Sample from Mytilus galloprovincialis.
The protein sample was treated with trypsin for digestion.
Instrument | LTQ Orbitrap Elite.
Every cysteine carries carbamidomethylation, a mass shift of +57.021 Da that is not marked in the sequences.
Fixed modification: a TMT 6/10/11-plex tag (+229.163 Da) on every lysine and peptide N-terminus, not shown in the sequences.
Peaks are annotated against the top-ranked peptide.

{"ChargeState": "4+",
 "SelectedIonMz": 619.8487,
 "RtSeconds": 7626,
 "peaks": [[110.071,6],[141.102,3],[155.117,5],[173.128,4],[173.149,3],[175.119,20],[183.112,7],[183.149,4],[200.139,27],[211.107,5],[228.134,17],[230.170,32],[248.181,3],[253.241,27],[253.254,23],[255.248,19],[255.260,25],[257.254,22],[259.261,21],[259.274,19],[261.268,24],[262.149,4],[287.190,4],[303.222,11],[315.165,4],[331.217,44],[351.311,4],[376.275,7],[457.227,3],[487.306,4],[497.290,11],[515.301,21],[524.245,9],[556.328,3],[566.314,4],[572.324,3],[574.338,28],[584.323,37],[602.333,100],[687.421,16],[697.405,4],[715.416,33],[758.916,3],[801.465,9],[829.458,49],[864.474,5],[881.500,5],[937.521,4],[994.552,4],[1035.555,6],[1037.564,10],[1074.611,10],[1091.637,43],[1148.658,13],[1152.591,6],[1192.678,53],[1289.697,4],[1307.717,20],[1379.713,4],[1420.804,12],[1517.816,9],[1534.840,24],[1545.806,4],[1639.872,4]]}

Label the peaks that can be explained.
175.119 y1 +R; 524.245 y4 +GYE; 881.500 y5 +K; 1091.637 y7 +PI; 1192.678 y8 +T; 1307.717 y9 +D; 1420.804 y10 +L; 1534.840 y11 +N; 331.217 b1 +T; 515.301 b3 +PS; 602.333 b4 +S; 715.416 b5 +I; 829.458 b6 +N; 864.474 y5-17; 1074.611 y7-17; 1289.697 y9-18; 1517.816 y11-17; 758.916 y11-18^2+; 497.290 b3-18; 584.323 b4-18; 697.405 b5-18; 303.222 a1; 487.306 a3; 574.338 a4; 687.421 a5; 801.465 a6; 200.139 int(IN-28); 228.134 int(IN); 315.165 int(SIN); 230.170 tag ion

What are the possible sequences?
TPSSININLDTPIKGYER
Estimated probability: 99%

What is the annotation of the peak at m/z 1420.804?
The peak at m/z 1420.804 comes from y10, that is, the last 10 residues (LDTPIKGYER), charge 1+.

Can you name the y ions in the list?
y1, y4, y5, y7, y8, y9, y10 and y11.

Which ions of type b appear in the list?
b1, b3, b4, b5 and b6.